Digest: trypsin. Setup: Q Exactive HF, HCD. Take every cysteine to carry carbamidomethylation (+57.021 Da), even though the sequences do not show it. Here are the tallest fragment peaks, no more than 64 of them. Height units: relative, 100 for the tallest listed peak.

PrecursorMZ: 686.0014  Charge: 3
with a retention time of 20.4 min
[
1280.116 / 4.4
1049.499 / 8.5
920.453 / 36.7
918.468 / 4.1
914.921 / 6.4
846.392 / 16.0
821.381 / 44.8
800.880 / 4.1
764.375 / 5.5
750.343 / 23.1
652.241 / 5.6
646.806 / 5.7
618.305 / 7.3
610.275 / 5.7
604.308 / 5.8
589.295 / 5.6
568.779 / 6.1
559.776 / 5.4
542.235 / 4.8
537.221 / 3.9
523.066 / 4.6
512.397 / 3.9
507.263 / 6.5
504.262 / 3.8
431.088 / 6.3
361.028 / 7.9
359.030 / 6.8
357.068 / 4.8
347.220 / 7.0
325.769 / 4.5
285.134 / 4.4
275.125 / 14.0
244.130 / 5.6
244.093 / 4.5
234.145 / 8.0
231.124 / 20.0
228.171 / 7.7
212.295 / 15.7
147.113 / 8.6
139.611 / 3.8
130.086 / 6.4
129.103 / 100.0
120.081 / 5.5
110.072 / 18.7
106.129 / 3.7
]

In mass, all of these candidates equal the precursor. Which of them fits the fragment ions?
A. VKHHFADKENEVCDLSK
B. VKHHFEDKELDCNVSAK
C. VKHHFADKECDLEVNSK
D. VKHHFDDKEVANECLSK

Answer: D (VKHHFDDKEVANECLSK). Compare the matched b and y ions: 5 for A, 4 for B, 5 for C and 16 for D.

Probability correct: 0.99
Ions assigned: Imm-H (110.072), Imm-F (120.081), y1-18 (129.103), y1-17 (130.086), y1 (147.113), b2 (228.171), y2 (234.145), internal NE (244.093), internal DK (244.130), internal HH (275.125), internal HF (285.134), b3-18 (347.220), b8(2+) (504.262), y4 (507.263), internal HHFD (537.221), b9-18(2+) (559.776), b9(2+) (568.779), y10(2+) (589.295), b10(2+) (618.305), y11(2+) (646.806), y6 (750.343), b6 (764.375), y7 (821.381), y14(2+) (846.392), y15(2+) (914.921), y8 (920.453), y9 (1049.499)